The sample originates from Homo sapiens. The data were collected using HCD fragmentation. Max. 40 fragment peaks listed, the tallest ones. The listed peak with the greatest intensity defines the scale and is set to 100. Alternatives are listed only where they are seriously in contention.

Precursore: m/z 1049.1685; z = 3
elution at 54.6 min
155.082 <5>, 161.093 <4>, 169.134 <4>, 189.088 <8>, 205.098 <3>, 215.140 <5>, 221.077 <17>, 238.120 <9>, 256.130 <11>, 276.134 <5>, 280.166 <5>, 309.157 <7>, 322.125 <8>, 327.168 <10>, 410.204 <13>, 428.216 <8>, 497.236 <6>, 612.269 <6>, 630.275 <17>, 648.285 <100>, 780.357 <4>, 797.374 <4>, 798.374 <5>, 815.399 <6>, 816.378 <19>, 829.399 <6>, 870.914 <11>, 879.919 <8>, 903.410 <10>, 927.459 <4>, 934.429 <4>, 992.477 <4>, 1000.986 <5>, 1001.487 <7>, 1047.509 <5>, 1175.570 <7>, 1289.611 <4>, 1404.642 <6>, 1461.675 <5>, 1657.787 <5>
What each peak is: 221.077 y(2), 322.125 y(3), 648.285 y(7), 816.378 y(9), 903.410 y(10), 205.098 b(2), 276.134 b(3), 797.374 b(7), 934.429 b(8), 1047.509 b(9), 1175.570 b(10), 1289.611 b(11), 1404.642 b(12), 1461.675 b(13), 1657.787 b(15), 829.399 b(15)++, 879.919 b(16)++, 1000.986 b(18)++, 630.275 y(7)-H2O, 798.374 y(9)-H2O, 870.914 b(16)-H2O++, 927.459 b(17)-H2O++, 992.477 b(18)-NH3++, 155.082 int. GP, 161.093 int. TS-CO, 189.088 int. TS, 215.140 int. TI, 238.120 int. SPA-H2O, 256.130 int. SPA, 327.168 int. APGT, 428.216 int. PGTAT, 1001.487 b(18)++ M+1
Likeliest peptide: FGAYMQVHIQNDGPVTIELESPAPGTATSD
Confidence in the match: 99%
Mass error: +4.0 ppm
Matched intensity: 86%
Backbone bonds with an ion: 17 of 29
Protein match: D-aminoacyl-tRNA deacylase 1 (DTD1, Q8TEA8)
Position in protein: 127-156
Protein's organism: Homo sapiens
Observed mass: 3144.484 Da
Residues whose order the peaks leave open: F1-G2, Y4-V7, P14-V15, I17-E18, L19-E20, P22-A23, P24-A27, S29-D30